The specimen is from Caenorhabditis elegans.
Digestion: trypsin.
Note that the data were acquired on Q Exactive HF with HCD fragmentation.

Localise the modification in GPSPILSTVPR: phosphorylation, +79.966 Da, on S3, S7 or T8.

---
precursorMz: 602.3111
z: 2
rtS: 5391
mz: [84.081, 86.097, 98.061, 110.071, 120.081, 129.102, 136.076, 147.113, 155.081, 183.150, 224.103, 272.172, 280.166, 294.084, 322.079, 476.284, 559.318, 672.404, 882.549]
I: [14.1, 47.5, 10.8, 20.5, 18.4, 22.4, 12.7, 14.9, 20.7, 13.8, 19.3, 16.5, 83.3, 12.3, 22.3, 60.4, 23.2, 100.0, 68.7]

site: S3 | peptide: GPS(ph)PILSTVPR. The assignment to S3 agrees with y5++ at 280.166, y6+ at 672.404 and y8+ at 882.549, while the assignment to S7 does not. S3 fits y5++ at 280.166, y6+ at 672.404 and y8+ at 882.549; the alternative, T8, fails to.

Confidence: 0.99
Peaks accounted for: y2+ +PR at 272.172, y5+ +STV at 559.318, y5++ at 280.166, y6+ +L at 672.404, y8+ +PI at 882.549, b2+ +GP at 155.081, b3+ +S(ph) at 322.079, y9-H3PO4++ at 476.284, b3-H3PO4+ at 224.103, a3+ at 294.084, L/I immonium at 86.097